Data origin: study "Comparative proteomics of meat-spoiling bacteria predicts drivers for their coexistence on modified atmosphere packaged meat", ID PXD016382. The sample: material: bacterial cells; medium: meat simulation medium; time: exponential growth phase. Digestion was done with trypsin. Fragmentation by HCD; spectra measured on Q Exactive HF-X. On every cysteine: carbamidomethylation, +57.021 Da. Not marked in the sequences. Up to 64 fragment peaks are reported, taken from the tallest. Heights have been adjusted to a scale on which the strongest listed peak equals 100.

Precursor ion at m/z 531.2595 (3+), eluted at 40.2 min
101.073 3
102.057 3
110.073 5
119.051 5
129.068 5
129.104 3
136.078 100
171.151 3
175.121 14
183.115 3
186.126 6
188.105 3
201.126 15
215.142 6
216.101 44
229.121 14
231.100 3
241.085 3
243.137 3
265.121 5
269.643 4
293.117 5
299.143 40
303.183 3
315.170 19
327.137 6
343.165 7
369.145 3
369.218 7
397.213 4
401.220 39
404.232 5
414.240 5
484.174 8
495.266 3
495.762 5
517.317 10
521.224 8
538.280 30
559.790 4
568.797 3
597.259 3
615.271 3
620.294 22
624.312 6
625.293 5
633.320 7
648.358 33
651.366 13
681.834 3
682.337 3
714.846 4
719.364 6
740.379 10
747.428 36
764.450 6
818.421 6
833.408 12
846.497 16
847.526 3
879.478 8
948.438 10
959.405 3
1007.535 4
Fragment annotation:
101.073  imm Q
102.057  imm E
110.073  imm H
136.078  imm Y
175.121  y1
201.126  internal DL-CO
229.121  internal DL
265.121  internal YE-CO
269.643  y4(2+)
293.117  internal YE
299.143  a2
327.137  b2
401.220  y3
495.266  y8-H2O(2+)
495.762  y8-NH3(2+)
538.280  y4
559.790  y9-H2O(2+)
568.797  y9(2+)
624.312  y10-H2O(2+)
633.320  y10(2+)
651.366  y5
714.846  y11(2+)
747.428  y6-NH3
764.450  y6
879.478  y7
1007.535  y8
Peptide matches:
1. YYEEQDLIHPER | high, 99%
Molecular formula: C71H102N18O24
Explained intensity: 56%
Backbone bonds with an ion: 10 of 11
Precursor neutral mass: 1590.757 Da
Order taken from the database: P10-E11
Probable co-eluting peptide: TNVVMLTQR, charge 2, m/z 531.30; its peaks: b2 216.101, y2 303.183, b3 315.170, y3 404.232, b4 414.240, y4 517.317, y5 648.358, y7 846.497